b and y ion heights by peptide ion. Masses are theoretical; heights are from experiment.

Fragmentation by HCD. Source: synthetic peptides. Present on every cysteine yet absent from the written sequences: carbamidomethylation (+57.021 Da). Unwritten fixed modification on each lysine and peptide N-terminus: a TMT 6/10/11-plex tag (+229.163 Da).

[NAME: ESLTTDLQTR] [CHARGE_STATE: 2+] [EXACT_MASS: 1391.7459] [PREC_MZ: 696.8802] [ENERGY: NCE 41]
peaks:
* 175.119 42 "y1"
* 276.167 10 "y2"
* 359.213 33 "b1"
* 367.196 1 "y6 2+"
* 404.225 7 "y3"
* 446.245 31 "b2"
* 517.309 100 "y4"
* 559.329 27 "b3"
* 632.336 7 "y5"
* 660.377 19 "b4"
* 733.384 7 "y6"
* 761.424 8 "b5"
* 834.432 10 "y7"
* 876.451 84 "b6"
* 947.516 6 "y8"
* 989.535 10 "b7"
* 1034.548 19 "y9"
* 1117.594 3 "b8"

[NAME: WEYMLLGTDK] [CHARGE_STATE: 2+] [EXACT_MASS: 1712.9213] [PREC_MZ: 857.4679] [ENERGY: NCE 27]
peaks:
* 376.276 100 "y1"
* 416.250 27 "b1"
* 491.303 11 "y2"
* 545.292 38 "b2"
* 592.350 11 "y3"
* 649.372 52 "y4"
* 708.355 19 "b3"
* 762.456 26 "y5"
* 839.396 23 "b4"
* 875.540 17 "y6"
* 952.480 20 "b5"
* 1006.580 9 "y7"
* 1065.564 18 "b6"
* 1122.586 4 "b7"
* 1169.644 9 "y8"
* 1223.633 2 "b8"
* 1298.686 6 "y9"
* 1338.660 13 "b9"

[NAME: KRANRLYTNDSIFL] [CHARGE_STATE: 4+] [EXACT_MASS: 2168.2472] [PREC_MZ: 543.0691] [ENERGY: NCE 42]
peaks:
* 132.102 17 "y1"
* 279.170 15 "y2"
* 294.218 2 "b1 2+"
* 362.242 3 "b5 3+"
* 372.268 1 "b2 2+"
* 464.808 1 "b4 2+"
* 487.973 2 "b8 3+"
* 525.988 8 "b9 3+"
* 542.859 3 "b5 2+"
* 564.330 100 "b10 3+"
* 593.341 16 "b11 3+"
* 599.401 1 "b6 2+"
* 631.035 1 "b12 3+"
* 788.478 4 "b9 2+"
* 845.991 18 "b10 2+"
* 889.507 3 "b11 2+"

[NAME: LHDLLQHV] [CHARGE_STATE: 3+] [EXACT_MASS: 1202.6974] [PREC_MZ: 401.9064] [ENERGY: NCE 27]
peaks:
* 118.086 11 "y1"
* 240.660 48 "b2 2+"
* 255.145 40 "y2"
* 298.174 100 "b3 2+"
* 343.254 32 "b1"
* 354.716 47 "b4 2+"
* 411.258 15 "b5 2+"
* 475.287 21 "b6 2+"
* 480.313 11 "b2"
* 496.288 17 "y4"
* 595.340 24 "b3"
* 609.372 8 "y5"
* 708.424 15 "b4"
* 724.399 13 "y6"
* 821.508 15 "b5"
* 949.567 11 "b6"

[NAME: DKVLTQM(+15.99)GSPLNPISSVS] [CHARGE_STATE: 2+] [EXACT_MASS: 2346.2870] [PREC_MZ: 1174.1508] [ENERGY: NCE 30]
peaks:
* 205.118 1 "y2"
* 345.197 9 "b1"
* 379.182 2 "y4"
* 589.319 30 "y6"
* 702.455 3 "b2"
* 703.362 4 "y7"
* 717.905 30 "b9 2+"
* 766.431 2 "b10 2+"
* 801.523 7 "b3"
* 822.973 23 "b11 2+"
* 879.995 100 "b12 2+"
* 913.499 9 "y9"
* 928.521 11 "b13 2+"
* 985.063 25 "b14 2+"
* 1015.655 5 "b5"
* 1028.579 11 "b15 2+"
* 1072.095 4 "b16 2+"
* 1121.630 6 "b17 2+"
* 1143.714 7 "b6"
* 1290.749 4 "b7"
* 1347.771 2 "b8"
* 1434.803 15 "b9"
* 1644.939 5 "b11"
* 1758.982 10 "b12"